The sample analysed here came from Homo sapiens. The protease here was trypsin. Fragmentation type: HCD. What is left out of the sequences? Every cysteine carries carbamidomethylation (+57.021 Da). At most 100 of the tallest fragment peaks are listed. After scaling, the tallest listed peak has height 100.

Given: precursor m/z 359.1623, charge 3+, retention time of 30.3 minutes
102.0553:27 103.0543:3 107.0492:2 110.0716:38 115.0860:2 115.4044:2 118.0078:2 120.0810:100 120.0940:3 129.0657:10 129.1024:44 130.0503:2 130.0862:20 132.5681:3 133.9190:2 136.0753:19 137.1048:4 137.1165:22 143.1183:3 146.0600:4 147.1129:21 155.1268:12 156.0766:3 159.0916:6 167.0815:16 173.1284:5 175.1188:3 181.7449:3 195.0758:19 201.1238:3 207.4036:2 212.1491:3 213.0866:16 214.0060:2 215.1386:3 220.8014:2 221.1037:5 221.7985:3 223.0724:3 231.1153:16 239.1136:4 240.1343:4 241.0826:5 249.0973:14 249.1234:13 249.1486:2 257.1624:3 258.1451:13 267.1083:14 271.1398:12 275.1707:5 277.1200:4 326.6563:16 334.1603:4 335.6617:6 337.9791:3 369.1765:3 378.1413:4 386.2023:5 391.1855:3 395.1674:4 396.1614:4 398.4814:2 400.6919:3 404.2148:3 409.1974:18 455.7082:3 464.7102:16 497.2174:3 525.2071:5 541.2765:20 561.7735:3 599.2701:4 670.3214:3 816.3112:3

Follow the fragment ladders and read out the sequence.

With a charge of 3+, the precursor at m/z 359.1623 amounts to 1074.465 Da as a neutral molecule.

From a start of water plus a proton (19.018), the y ions read from the C-terminal end:
y1 147.1129: +128.0951 = K
y2 275.1707: +128.0578 = Q
y3 404.2148: +129.0441 = tentatively E
y4 541.2765: +137.0617 = H
y5 670.3214: +129.0449 = E
Remaining mass between the last y ion and MH+: 405.15 = a gap that this step does not resolve

Combined: <gap 405.15>EH<gap 129.0441>QK. These steps give only the mass of each gap.

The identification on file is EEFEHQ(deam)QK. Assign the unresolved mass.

405.15: EEF, 405.154 by calculation
129.0441: Q(deam), 129.043 by calculation
Its calculated mass is 1074.462 Da, and the precursor gives 1074.465.

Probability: 99%
Labelled peaks: 120.0810 -> imm. F, 129.1024 -> y1-H2O+, 110.0716 -> imm. H, 102.0553 -> a1+, 147.1129 -> y1+, 130.0862 -> y1-NH3+, 541.2765 -> y4+, 409.1974 -> y6++, 464.7102 -> y7-H2O++, 326.6563 -> y5-H2O++, 249.0973 -> int. EH-H2O, 267.1083 -> int. EH, 258.1451 -> y2-NH3+, 249.1234 -> int. EF-CO, 271.1398 -> y4++, 335.6617 -> y5++, 241.0826 -> b2-H2O+, 275.1707 -> y2+, 386.2023 -> y3-H2O+, 277.1200 -> int. EF, 239.1136 -> int. EH-CO, 395.1674 -> int. HQ(deam)Q, 670.3214 -> y5+, 404.2148 -> y3+, 257.1624 -> y2-H2O+